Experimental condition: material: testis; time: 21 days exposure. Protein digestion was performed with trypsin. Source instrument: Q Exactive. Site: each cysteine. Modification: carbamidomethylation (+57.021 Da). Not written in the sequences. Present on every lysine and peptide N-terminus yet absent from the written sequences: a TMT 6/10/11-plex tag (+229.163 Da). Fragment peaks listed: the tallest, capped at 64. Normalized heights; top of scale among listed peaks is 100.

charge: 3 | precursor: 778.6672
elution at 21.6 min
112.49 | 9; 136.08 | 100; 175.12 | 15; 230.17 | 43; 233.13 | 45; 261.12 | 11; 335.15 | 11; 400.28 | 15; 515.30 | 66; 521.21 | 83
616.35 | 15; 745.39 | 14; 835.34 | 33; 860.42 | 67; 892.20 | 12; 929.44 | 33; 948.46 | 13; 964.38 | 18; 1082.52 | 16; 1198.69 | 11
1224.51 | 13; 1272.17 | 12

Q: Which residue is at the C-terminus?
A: The residue is arginine (R).

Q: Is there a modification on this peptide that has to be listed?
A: Modifications to report: none.

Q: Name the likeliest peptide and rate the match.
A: GLDTEDSYPYEAQDGECR
Posterior probability: 99%
Could also be: none

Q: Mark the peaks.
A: {"175.12": "y1 +R", "335.15": "y2 +C", "521.21": "y4 +GE", "835.34": "y7 +AQD", "964.38": "y8 +E", "1224.51": "y10 +PY", "400.28": "b2 +GL", "515.30": "b3 +D", "616.35": "b4 +T", "745.39": "b5 +E", "860.42": "b6 +D", "929.44": "b7-H2O", "233.13": "int. YP-CO", "261.12": "int. YP", "136.08": "immonium Y", "230.17": "tag ion"}

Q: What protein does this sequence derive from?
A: Cathepsin L.1 isoform X1 (ctsl.1, A0A8M2B577), residues 199 to 216.

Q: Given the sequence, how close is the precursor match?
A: Taking 778.6725 as the calculated m/z, the error equals -6.8 ppm.

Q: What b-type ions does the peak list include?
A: b2, b3, b4, b5 and b6.

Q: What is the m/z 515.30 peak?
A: m/z 515.30, ion b3, the first 3 residues (GLD), charge 1+.